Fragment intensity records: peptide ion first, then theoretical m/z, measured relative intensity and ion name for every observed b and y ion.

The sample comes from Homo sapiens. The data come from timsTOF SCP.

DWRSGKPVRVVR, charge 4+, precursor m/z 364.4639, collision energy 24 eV
265.182 904 = y(4)++
363.243 999 = y(6)++
373.256 696 = y(3)
458.215 464 = b(3)
499.317 613 = y(9)++
545.247 375 = b(4)
602.268 291 = b(5)
725.478 303 = y(6)

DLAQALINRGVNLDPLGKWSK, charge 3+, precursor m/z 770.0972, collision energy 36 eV
229.118 976 = b(2)
300.155 775 = b(3)
408.242 999 = y(7)++
428.214 713 = b(4)
498.285 395 = b(9)++
499.251 209 = b(5)
522.298 604 = y(9)++
548.319 821 = y(4)
579.319 976 = y(10)++
605.341 883 = y(5)
612.335 829 = b(6)
633.352 681 = b(12)++
657.364 581 = y(12)++
718.425 372 = y(6)
735.415 372 = y(13)++
792.436 70 = y(14)++
815.477 465 = y(7)
848.978 906 = y(15)++
905.520 852 = y(16)++
930.504 318 = y(8)
941.039 899 = y(17)++
995.563 294 = b(9)
1005.068 875 = y(18)++
1040.587 666 = y(19)++
1151.653 511 = b(11)
1157.631 426 = y(10)

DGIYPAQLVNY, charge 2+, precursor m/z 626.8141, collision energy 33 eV
286.140 604 = b(3)
296.124 759 = y(2)
449.203 713 = b(4)
508.277 999 = y(4)
636.335 689 = y(5)
745.352 465 = b(7)
804.425 527 = y(7)
858.436 697 = b(8)